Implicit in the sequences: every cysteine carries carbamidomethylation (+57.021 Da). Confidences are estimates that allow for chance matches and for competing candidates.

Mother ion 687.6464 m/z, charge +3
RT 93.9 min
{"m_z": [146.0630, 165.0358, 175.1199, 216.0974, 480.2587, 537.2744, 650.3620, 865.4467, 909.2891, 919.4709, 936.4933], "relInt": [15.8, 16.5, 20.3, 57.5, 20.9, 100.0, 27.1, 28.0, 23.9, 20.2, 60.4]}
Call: MSEDDFDSVVATNLGGTFR, 90%
Modifications: none
Molecular formula: C87H133N23O33S
Precursor error: +0.8 ppm
Explained intensity: 92%
Bond coverage: 6 of 18
Residues whose order the peaks leave open: M1-V10, T12-N13, G16-F18
Peak identities: y1 = 175.1199 | int. TN = 216.0974 | y4 = 480.2587 | y5 = 537.2744 | y6 = 650.3620 | y8 = 865.4467 | b8-18 = 909.2891 | y9-17 = 919.4709 | y9 = 936.4933

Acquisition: The sample derives from Microbacterium sp. Sample details: strain: HG3. The protease used was trypsin. The peptides were measured on Q Exactive HF.